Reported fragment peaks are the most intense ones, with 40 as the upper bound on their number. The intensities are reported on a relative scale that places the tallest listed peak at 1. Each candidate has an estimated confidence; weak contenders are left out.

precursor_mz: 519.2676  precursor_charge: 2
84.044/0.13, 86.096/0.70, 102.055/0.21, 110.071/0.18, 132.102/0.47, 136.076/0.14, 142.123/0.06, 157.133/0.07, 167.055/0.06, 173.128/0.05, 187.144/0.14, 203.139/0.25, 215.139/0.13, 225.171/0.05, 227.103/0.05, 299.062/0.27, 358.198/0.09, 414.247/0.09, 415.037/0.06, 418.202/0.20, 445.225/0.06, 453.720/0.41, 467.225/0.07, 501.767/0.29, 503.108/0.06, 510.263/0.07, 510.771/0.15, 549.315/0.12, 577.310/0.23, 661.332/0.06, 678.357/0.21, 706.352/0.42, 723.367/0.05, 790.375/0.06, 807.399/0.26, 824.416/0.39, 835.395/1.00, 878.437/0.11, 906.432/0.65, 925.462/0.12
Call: RLSGYEEAL, 99%
PTMs: none; Molecular formula: C45H72N12O16; Error: +1.7 ppm; Share of listed intensity explained: 69%; Protein match: Cytoskeleton-associated protein 5 (CKAP5, Q14008); Protein's organism: Homo sapiens; Residues the ladder does not order: R1-G4
Assigned peaks: {"132.102": "y1 +L", "203.139": "y2 +A", "414.247": "b4", "577.310": "b5 +Y", "706.352": "b6 +E", "835.395": "b7 +E", "418.202": "b7 2+", "906.432": "b8 +A", "453.720": "b8 2+", "549.315": "a5", "678.357": "a6", "807.399": "a7", "878.437": "a8", "510.263": "precursor-H2O 2+", "84.044": "immonium E-H2O", "86.096": "immonium L/I", "102.055": "immonium E", "136.076": "immonium Y"}
Probable second peptide in the scan: LTTEVHPEL (2+), giving b2 215.139, y3 358.198, y6 723.367, y7 824.416, y8 925.462

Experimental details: Sample source (organism): Homo sapiens. Sample details: run type: fraction series; strain: SK-N-MC expressing HLA-A*02:01; material: cells; health: Ewing sarcoma; treatment: interferon gamma; dose: 100 IU/mL; time: 24 h; extract: HLA class I peptides (bb7.2 immunoprecipitation); fraction: 7. Undigested sample; no protease applied. Instrument: Orbitrap Fusion, HCD.